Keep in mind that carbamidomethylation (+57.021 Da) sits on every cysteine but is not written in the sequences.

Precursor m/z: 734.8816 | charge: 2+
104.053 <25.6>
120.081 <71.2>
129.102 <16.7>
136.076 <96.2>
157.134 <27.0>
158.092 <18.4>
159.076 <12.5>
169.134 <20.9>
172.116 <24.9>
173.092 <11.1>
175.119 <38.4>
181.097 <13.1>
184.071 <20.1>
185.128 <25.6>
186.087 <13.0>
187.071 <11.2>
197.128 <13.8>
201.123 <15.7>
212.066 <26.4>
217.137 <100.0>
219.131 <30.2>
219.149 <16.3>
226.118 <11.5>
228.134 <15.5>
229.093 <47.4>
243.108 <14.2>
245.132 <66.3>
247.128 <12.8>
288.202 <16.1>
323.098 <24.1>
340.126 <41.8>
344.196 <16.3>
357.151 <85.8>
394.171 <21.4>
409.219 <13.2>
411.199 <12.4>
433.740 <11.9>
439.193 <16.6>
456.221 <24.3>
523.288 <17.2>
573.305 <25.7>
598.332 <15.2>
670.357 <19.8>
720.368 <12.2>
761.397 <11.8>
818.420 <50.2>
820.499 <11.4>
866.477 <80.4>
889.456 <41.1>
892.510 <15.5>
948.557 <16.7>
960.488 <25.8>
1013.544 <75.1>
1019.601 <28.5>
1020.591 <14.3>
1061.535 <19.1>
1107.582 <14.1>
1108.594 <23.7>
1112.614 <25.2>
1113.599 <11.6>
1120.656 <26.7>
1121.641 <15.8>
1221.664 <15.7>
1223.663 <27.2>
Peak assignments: {"120.08": "imm(F)", "129.10": "y1-H2O", "212.07": "b2-NH3", "229.09": "b2", "340.13": "b3-NH3", "344.20": "internal-VFP", "357.15": "b3", "433.74": "y8²⁺", "439.19": "b4-NH3", "456.22": "b4", "523.29": "y5", "573.31": "internal-PVFSAA", "670.36": "y6", "866.48": "y8", "1013.54": "y9", "1112.61": "y10"}
Possible peptides:
#1 NNQVFPVFSAAFK	secure, 99%
Bond coverage: 6 of 12; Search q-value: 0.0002; Organism: Myxococcus xanthus; Measured neutral mass: 1467.749 Da

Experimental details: The sample was sourced from Myxococcus xanthus DK 1622. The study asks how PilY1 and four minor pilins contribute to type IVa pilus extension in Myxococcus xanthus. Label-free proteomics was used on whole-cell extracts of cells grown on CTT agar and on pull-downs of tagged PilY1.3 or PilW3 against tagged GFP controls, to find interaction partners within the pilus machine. The peptides result from digestion with trypsin. Mass spectrometer: Q Exactive.